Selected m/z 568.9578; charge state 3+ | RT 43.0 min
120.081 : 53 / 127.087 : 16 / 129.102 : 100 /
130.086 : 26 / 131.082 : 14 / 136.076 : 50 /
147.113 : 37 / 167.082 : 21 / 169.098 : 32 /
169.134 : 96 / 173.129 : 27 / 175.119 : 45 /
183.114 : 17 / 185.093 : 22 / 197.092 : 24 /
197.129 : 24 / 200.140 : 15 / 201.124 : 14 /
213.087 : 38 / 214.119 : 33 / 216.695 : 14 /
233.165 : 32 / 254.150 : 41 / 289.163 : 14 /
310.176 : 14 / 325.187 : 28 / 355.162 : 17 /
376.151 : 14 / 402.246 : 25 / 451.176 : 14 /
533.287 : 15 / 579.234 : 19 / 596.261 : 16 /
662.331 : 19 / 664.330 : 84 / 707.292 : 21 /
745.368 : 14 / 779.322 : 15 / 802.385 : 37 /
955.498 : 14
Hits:
1. VNPVGAPDYKPEQYK (90%)
PTMs: none | Chemical formula: C78H117N19O24 | Mass error: -0.2 ppm | Matched intensity: 40% | Bond coverage: 4 of 14 | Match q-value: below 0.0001 | From protein: Trigger factor (tig, B4EU52) | Position in protein: 84-98 | Neutral mass: 1703.852 Da | Residues the ladder does not order: V1-N2, P3-K10, P11-Q13
Interpreted peaks: 129.102: y_1-H2O; 130.086: y_1-NH3; 136.076: immonium Y; 147.113: y_1; 197.092: b_2-NH3; 214.119: b_2; 254.150: int. PVG; 310.176: y_2; 325.187: int. PVGA; 355.162: int. PEQ; 376.151: int. PDY; 664.330: y_5

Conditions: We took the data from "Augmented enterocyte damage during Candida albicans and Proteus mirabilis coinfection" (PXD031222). Species in the dataset: Candida albicans and Proteus mirabilis HI4320. Experimental condition: strain: HI4320; medium: KBM cell culture medium; treatment: none (unconditioned medium); time: 5 h. Digestion was done with trypsin. Instrument | Q Exactive HF.